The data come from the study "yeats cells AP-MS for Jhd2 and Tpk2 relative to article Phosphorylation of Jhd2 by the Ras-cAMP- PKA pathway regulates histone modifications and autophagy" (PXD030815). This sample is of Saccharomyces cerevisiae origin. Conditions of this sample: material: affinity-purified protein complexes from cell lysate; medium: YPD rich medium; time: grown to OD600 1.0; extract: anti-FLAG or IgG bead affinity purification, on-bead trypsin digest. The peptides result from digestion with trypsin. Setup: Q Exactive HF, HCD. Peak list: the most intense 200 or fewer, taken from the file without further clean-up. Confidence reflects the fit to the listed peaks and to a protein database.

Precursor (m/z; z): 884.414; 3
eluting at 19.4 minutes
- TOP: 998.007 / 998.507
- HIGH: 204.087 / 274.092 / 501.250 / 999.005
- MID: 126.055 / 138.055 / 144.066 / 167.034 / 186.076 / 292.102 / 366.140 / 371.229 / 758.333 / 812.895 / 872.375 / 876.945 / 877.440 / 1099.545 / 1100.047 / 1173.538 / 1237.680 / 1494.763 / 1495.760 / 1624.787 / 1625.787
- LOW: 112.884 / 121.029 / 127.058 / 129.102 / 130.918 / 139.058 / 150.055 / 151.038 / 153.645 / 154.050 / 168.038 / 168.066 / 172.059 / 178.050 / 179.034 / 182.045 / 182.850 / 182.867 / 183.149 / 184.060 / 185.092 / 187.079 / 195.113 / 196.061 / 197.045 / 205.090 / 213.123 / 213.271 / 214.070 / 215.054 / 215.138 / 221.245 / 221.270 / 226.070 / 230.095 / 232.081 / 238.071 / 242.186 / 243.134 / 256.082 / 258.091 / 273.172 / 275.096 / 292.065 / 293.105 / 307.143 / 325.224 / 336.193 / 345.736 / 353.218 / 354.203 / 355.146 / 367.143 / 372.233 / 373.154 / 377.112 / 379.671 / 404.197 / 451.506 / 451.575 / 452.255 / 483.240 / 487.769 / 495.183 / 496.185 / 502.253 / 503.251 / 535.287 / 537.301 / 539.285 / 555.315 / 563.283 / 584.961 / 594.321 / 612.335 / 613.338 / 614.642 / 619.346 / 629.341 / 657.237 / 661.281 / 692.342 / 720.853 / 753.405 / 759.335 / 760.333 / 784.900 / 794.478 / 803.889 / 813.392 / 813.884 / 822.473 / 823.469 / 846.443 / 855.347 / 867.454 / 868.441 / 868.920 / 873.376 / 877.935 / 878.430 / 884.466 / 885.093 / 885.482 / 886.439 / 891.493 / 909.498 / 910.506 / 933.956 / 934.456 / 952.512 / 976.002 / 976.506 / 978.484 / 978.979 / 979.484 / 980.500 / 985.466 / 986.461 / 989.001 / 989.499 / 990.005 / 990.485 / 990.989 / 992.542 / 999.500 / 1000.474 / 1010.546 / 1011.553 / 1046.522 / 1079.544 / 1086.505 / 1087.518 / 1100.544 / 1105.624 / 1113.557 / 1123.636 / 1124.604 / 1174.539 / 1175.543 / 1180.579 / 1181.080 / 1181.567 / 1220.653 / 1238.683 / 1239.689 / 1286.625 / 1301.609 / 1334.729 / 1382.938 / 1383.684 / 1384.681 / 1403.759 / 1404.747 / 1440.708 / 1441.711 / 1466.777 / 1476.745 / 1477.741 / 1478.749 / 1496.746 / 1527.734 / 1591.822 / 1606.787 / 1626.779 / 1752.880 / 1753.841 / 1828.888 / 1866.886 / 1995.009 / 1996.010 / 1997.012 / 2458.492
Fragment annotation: 404.20 = y3 +PC[Carbamidomethyl]K; 501.25 = y4 +P; 661.28 = y5 +C[Carbamidomethyl]; 758.33 = y6 +P; 379.67 = y6++; 872.38 = y7 +N; 985.47 = y8 +I; 1086.51 = y9 +T; 1173.54 = y10 +S; 1383.68 = y12 +PI; 1440.71 = y13 +G; 1527.73 = y14 +S; 1624.79 = y15 +P; 812.90 = y15++; 1753.84 = y16 +E; 242.19 = b2 +KL; 371.23 = b3 +E; 555.32 = b5 +PS; 612.34 = b6 +G; 822.47 = b8 +PI; 909.50 = b9 +S; 1010.55 = b10 +T; 1123.64 = b11 +I; 1237.68 = b12 +N; 1494.76 = b14 +PC[Carbamidomethyl]; 129.10 = y1-H2O; 483.24 = y4-H2O; 353.22 = b3-H2O; 992.54 = b10-H2O; 794.48 = a8; 1466.78 = a14; 138.06 = HexNAc fragment; 144.07 = HexNAc fragment; 168.07 = HexNAc-2H2O; 186.08 = HexNAc-H2O; 204.09 = HexNAc; 274.09 = NeuAc-H2O; 292.10 = NeuAc; 366.14 = HexHexNAc; 657.24 = HexHexNAcNeuAc; 998.01 = Y0++; 1099.55 = Y1++; 1995.01 = Y0; 185.09 = int. PS; 195.11 = int. PP; 215.14 = int. TI; 230.10 = int. PC[Carbamidomethyl]-CO; 243.13 = int. LE; 258.09 = int. PC[Carbamidomethyl]; 355.15 = int. PC[Carbamidomethyl]P; 539.29 = int. PSGPIS; 139.06 = HexNAc fragment isotope; 187.08 = HexNAc-H2O isotope; 205.09 = HexNAc isotope; 275.10 = NeuAc-H2O isotope; 293.11 = NeuAc isotope; 367.14 = HexHexNAc isotope; 372.23 = b3 isotope; 502.25 = y4 isotope; 613.34 = b6 isotope; 759.34 = y6 isotope; 760.33 = y6 2nd isotope; 813.39 = y15++ isotope; 823.47 = b8 isotope; 873.38 = y7 isotope; 910.51 = b9 isotope; 986.46 = y8 isotope; 998.51 = Y0++ isotope; 999.01 = Y0++ 2nd isotope; 999.50 = Y0++ 3rd isotope; 1011.55 = b10 isotope; 1100.05 = Y1++ isotope; 1100.54 = Y1++ 2nd isotope; 1174.54 = y10 isotope; 1175.54 = y10 2nd isotope; 1238.68 = b12 isotope; 1239.69 = b12 2nd isotope; 1384.68 = y12 isotope; 1441.71 = y13 isotope; 1495.76 = b14 isotope; 1625.79 = y15 isotope; 1626.78 = y15 2nd isotope; 1996.01 = Y0 isotope; 1997.01 = Y0 2nd isotope
Peptide: KLEPSGPISTINPC[Carbamidomethyl]PPC[Carbamidomethyl]K + O-linked sugar of composition HexNAc1Hex1NeuAc1 (+656.228 Da) (site open), 90%
Measured neutral mass: 2650.220 Da